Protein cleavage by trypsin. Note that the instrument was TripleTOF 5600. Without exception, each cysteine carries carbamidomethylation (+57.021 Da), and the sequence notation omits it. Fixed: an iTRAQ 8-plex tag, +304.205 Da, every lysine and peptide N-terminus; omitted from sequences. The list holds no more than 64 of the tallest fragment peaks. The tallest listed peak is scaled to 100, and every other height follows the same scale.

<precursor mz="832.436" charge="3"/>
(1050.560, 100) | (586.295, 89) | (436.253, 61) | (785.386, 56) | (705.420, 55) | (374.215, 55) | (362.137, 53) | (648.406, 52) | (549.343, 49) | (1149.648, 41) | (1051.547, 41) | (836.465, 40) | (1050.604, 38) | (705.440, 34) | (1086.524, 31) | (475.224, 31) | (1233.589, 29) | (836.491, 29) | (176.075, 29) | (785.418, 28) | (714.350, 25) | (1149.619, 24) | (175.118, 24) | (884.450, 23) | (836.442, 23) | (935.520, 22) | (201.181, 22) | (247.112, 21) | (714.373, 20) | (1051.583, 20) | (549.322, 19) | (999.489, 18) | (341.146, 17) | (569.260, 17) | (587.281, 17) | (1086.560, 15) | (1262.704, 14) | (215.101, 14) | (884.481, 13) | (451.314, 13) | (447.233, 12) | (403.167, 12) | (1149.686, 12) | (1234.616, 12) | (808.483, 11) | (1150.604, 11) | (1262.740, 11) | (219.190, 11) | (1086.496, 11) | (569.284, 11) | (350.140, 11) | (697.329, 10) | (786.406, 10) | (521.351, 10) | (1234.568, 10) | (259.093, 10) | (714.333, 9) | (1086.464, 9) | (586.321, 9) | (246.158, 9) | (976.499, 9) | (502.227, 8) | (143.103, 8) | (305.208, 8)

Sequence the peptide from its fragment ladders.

The precursor appears at m/z 832.436 with charge 3+; its neutral mass is 2494.286 Da.

The y ions, taken from the C-terminus, build up from water plus a proton (19.018):
y1 175.118: +156.100 = R
y2 246.158: +71.040 = A
y3 374.215: +128.057 = Q
y5 586.295: +212.080 = possibly D + P
y6 714.350: +128.055 = Q
y7 785.386: +71.036 = A
y8 884.450: +99.064 = V
y9 999.489: +115.039 = D
y10 1086.524: +87.035 = S
y11 1233.589: +147.065 = F
Subtract the last y ion from the whole peptide (MH+): 1261.70 = a gap that this step does not resolve

b ions, from the N-terminus, starting at a proton (1.007):
b1 436.253: +435.246 = M with the terminal +304.21
b2 549.343: +113.090 = L/I
b3 648.406: +99.063 = V
b4 705.420: +57.014 = G
b5 836.465: +131.045 = M
b6 935.520: +99.055 = V
b7 1050.560: +115.040 = D
b8 1149.619: +99.059 = V
b9 1262.704: +113.085 = L/I

What the steps support is MLVGMVDVLFSDVAQ<gap 212.080>QAR; they leave the rest open. Any L could be I.

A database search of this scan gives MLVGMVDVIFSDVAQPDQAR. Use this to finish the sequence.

The gap of 212.080 is PD, calculated 212.080.
Whole peptide: calculated 2494.287 Da, measured 2494.286.

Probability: 99%
Peak labels: y1 = 175.118 | y2 = 246.158 | y3 = 374.215 | y5 = 586.295 | y6 = 714.350 | y7 = 785.386 | y8 = 884.450 | y9 = 999.489 | y10 = 1086.524 | y11 = 1233.589 | b1 = 436.253 | b2 = 549.343 | b3 = 648.406 | b4 = 705.420 | b5 = 836.465 | b6 = 935.520 | b7 = 1050.560 | b8 = 1149.619 | b9 = 1262.704 | y5-NH3 = 569.260 | y6-NH3 = 697.329 | y13-H2O++ = 714.373 | a2 = 521.351 | internal VD = 215.101 | internal QPD = 341.146 | internal GMVD = 403.167